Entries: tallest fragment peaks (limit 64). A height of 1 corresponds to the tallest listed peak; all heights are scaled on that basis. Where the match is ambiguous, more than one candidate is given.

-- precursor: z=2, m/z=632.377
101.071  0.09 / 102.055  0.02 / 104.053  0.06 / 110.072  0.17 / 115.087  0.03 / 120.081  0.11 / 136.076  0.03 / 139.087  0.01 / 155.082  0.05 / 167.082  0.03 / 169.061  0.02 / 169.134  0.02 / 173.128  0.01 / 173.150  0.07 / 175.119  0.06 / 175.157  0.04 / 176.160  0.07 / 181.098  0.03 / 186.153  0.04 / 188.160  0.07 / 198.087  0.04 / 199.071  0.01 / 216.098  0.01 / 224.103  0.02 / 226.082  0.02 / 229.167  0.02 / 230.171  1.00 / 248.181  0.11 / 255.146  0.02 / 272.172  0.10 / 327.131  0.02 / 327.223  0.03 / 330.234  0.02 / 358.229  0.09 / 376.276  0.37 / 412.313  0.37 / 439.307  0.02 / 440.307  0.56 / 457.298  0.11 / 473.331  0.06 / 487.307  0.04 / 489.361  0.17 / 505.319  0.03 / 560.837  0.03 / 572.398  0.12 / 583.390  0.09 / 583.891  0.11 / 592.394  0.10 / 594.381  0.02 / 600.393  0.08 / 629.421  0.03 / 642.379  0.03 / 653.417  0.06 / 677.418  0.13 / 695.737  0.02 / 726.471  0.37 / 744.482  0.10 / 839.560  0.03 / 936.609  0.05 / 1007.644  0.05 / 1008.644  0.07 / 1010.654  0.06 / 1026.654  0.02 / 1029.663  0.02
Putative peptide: [TMT6plex]-PLPGT[Phospho]LK[TMT6plex]
Certainty: confident, 99%
Modified residues: a TMT 6/10/11-plex tag on the N-terminus, phosphorylation on T5 and a TMT 6/10/11-plex tag on K7
Chemical formula: C50[13C]8H101N10[15N]2O16P
Calculated monoisotopic mass: 1262.7405 Da
Source protein: Disintegrin and metalloproteinase domain-containing protein 10 (ADAM10, O14672)
Protein positions: 715-721
Observed mass: 1262.739 Da
Residues the ladder does not order: P3-G4
Fragment assignments:
- 230.171: whole tag
- 327.223: b1
- 376.276: y1
- 412.313: a2
- 440.307: b2
- 489.361: y2
- 572.398: y3-H3PO4
- 583.390: p-H3PO4(2+)
- 583.891: p-H3PO4(2+) isotope
- 594.381: b4
- 629.421: y4-H3PO4
- 677.418: b5-H3PO4
- 726.471: y5-H3PO4
- 839.560: y6-H3PO4

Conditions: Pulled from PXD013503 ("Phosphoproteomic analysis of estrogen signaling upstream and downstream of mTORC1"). The sample material stems from Homo sapiens. Mass spectrometer: Q Exactive.